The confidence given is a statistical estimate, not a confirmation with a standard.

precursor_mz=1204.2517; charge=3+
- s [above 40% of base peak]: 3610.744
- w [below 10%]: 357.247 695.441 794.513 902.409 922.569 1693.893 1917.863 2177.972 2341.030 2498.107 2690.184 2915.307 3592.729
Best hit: LSYGGVDVSDKFDYAWNPYYGTW[Trp->Kynurenin]QVPGIALPK (low)
Fragment ions:
y3	357.247
y7	695.441
y8	794.513
y9	922.569
y15	1693.893
b16^2+	902.409
b17	1917.863
b19	2177.972
b20	2341.030
parent	3610.744

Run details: Proteolytic enzyme: trypsin. Data were collected with CID fragmentation on timsTOF Pro.